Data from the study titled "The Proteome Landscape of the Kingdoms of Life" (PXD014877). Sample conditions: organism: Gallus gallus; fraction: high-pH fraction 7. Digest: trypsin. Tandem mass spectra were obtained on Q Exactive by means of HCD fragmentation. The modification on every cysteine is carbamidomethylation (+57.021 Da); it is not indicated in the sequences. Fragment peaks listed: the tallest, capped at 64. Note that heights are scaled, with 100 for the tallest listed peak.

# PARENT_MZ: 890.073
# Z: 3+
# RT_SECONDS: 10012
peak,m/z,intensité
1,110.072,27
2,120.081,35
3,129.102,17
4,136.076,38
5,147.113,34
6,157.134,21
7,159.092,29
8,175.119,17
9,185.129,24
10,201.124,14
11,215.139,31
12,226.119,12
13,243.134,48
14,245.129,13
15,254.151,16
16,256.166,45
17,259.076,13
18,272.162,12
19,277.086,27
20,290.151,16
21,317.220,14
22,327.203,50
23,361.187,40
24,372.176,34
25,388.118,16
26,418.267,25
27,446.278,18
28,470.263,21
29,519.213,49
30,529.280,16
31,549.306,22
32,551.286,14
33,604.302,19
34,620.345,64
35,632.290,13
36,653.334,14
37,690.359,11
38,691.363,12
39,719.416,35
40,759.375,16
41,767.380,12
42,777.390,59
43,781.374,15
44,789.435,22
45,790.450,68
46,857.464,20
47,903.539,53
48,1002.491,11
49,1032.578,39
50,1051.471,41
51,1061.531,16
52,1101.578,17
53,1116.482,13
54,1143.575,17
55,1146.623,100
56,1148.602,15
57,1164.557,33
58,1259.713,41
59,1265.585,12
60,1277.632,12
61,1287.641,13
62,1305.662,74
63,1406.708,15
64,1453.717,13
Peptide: MVHNGIEYGDM(+15.99)QLICEAYHLMK - very likely
Precursor neutral mass: 2667.197 Da; Order not fixed by the main ion series: M1-E7, Y8-D10, M11-Q12, C15-A17, Y18-M21
Fragment matches: 110.072 = H immonium | 129.102 = y1-H2O | 136.076 = Y immonium | 147.113 = y1 | 691.363 = y5 | 781.374 = b7 | 1051.471 = y8 | 1116.482 = b10 | 1164.557 = y9 | 1277.632 = y10
Looks chimeric with: LEEM(+15.99)INELAVAMTAVK (2+), giving 243.134 = b2 | 317.220 = y3 | 372.176 = b3 | 418.267 = y4 | 519.213 = b4 | 549.306 = y5 | 620.345 = y6 | 719.416 = y7 | 790.450 = y8 | 903.539 = y9 | 1032.578 = y10 | 1146.623 = y11 | 1259.713 = y12